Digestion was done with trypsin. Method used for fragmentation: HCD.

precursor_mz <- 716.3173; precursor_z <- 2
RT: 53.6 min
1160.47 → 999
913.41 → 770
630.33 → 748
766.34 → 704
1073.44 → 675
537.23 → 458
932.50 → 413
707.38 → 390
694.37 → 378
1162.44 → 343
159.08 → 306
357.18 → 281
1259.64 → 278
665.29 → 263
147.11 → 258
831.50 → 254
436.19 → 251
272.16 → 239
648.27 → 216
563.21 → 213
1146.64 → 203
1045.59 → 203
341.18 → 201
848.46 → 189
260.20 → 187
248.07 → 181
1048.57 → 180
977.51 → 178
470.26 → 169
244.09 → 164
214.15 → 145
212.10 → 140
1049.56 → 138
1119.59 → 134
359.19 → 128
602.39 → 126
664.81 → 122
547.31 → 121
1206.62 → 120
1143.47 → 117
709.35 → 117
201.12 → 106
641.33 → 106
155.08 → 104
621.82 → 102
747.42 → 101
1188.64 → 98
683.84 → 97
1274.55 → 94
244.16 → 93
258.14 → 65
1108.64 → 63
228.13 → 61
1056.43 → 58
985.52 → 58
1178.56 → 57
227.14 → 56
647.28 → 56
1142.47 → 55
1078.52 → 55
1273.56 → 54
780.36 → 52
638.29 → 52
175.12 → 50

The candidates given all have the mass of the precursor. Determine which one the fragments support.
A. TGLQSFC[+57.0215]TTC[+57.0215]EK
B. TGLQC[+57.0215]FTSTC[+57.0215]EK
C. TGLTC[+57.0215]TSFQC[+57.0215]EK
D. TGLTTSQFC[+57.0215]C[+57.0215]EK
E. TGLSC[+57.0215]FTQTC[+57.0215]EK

E, TGLSC[+57.0215]FTQTC[+57.0215]EK.

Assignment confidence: 99%
Annotation: 147.11 [y1], 159.08 [b2], 201.12 [int LS], 244.16 [a3], 248.07 [int SC[+57.0215]], 258.14 [y2-H2O], 272.16 [b3], 341.18 [b4-H2O], 359.19 [b4], 436.19 [y3], 537.23 [y4], 647.28 [y5-H2O], 665.29 [y5], 766.34 [y6], 913.41 [y7], 1073.44 [y8], 1142.47 [y9-H2O], 1160.47 [y9]